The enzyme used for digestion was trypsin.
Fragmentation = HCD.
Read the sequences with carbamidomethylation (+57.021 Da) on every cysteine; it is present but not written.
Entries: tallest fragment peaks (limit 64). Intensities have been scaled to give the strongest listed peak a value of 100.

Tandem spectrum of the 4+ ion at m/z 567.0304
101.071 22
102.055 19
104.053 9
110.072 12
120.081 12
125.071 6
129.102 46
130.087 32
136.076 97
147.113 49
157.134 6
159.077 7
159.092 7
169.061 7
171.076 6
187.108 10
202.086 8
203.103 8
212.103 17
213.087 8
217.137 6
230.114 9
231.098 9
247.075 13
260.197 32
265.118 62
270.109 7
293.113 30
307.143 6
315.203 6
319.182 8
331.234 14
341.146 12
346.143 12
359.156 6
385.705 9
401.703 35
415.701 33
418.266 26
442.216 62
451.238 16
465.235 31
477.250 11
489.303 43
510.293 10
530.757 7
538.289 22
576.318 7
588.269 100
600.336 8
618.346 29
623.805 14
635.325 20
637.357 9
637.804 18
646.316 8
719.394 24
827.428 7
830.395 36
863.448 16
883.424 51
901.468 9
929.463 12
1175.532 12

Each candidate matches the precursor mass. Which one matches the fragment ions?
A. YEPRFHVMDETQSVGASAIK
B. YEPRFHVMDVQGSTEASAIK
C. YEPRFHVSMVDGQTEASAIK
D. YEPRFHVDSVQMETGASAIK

B, that is, YEPRFHVMDVQGSTEASAIK.

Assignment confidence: 99%
Assignments: 147.113 = y1 | 260.197 = y2 | 331.234 = y3 | 418.266 = y4 | 489.303 = y5 | 618.346 = y6 | 719.394 = y7 | 863.448 = y9 | 293.113 = b2 | 830.395 = b6 | 415.701 = b6++ | 929.463 = b7 | 465.235 = b7++ | 530.757 = b8++ | 1175.532 = b9 | 588.269 = b9++ | 637.804 = b10++ | 129.102 = y1-H2O | 130.087 = y1-NH3 | 600.336 = y6-H2O | 265.118 = a2 | 901.468 = a7 | 159.077 = AS internal | 203.103 = TE-CO internal | 212.103 = ASA-H2O internal | 213.087 = TE-H2O internal | 230.114 = ASA internal | 231.098 = TE internal | 247.075 = MD internal | 346.143 = VMD internal | 359.156 = EASA internal | 538.289 = PRFH internal | 637.357 = PRFHV internal | 101.071 = Q immonium | 102.055 = E immonium | 104.053 = M immonium | 110.072 = H immonium | 120.081 = F immonium | 136.076 = Y immonium